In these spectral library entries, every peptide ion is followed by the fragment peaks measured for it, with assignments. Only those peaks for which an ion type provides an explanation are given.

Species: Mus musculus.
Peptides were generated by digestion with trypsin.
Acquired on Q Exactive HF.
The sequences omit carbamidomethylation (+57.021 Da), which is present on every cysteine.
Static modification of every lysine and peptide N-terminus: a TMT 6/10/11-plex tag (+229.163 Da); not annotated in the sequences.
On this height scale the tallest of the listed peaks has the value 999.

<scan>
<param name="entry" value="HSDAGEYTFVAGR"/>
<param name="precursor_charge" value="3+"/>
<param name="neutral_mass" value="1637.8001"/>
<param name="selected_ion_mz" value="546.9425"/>
<peak_list>
<peak mz="102.0556" int="176" annotation="E immonium"/>
<peak mz="112.0875" int="65" annotation="R-NH3 immonium"/>
<peak mz="120.0812" int="382" annotation="F immonium"/>
<peak mz="136.0760" int="999" annotation="Y immonium"/>
<peak mz="158.0926" int="204" annotation="y1-NH3"/>
<peak mz="175.1193" int="264" annotation="y1"/>
<peak mz="184.1183" int="106" annotation="b1 2+"/>
<peak mz="187.0716" int="108" annotation="int DA"/>
<peak mz="215.1143" int="138" annotation="y2-NH3"/>
<peak mz="219.1497" int="138" annotation="int FV-CO"/>
<peak mz="221.1288" int="244" annotation="int TF-CO"/>
<peak mz="227.6348" int="72" annotation="b2 2+"/>
<peak mz="230.1707" int="328" annotation="tag ion"/>
<peak mz="232.1407" int="111" annotation="y2"/>
<peak mz="237.1241" int="59" annotation="int YT-CO"/>
<peak mz="247.1081" int="120" annotation="int YT-H2O"/>
<peak mz="247.1445" int="77" annotation="int FV"/>
<peak mz="249.1236" int="160" annotation="int TF"/>
<peak mz="265.1190" int="80" annotation="int YT"/>
<peak mz="276.1428" int="108" annotation="b3-H2O 2+"/>
<peak mz="285.1481" int="576" annotation="b3 2+"/>
<peak mz="303.1779" int="321" annotation="y3"/>
<peak mz="311.6610" int="40" annotation="b4-H2O 2+"/>
<peak mz="320.6667" int="153" annotation="b4 2+"/>
<peak mz="339.2343" int="110" annotation="a1"/>
<peak mz="340.1722" int="44" annotation="b5-H2O 2+"/>
<peak mz="348.1923" int="42" annotation="int TFV"/>
<peak mz="349.1769" int="255" annotation="b5 2+"/>
<peak mz="367.2298" int="348" annotation="b1"/>
<peak mz="385.2197" int="37" annotation="y4-NH3"/>
<peak mz="402.2463" int="415" annotation="y4"/>
<peak mz="413.6988" int="61" annotation="b6 2+"/>
<peak mz="426.2662" int="33" annotation="a2"/>
<peak mz="454.2615" int="88" annotation="b2"/>
<peak mz="549.3153" int="427" annotation="y5"/>
<peak mz="551.2789" int="42" annotation="b3-H2O"/>
<peak mz="569.2895" int="615" annotation="b3"/>
<peak mz="640.3264" int="231" annotation="b4"/>
<peak mz="650.3632" int="399" annotation="y6"/>
<peak mz="669.3545" int="44" annotation="a5"/>
<peak mz="679.3371" int="41" annotation="b5-H2O"/>
<peak mz="697.3478" int="381" annotation="b5"/>
<peak mz="795.4167" int="41" annotation="y7-H2O"/>
<peak mz="798.3958" int="218" annotation="a6"/>
<peak mz="813.4273" int="160" annotation="y7"/>
<peak mz="826.3909" int="382" annotation="b6"/>
<peak mz="1072.4922" int="34" annotation="b8-H2O"/>
</peak_list>
</scan>
ID confidence: firm, 99%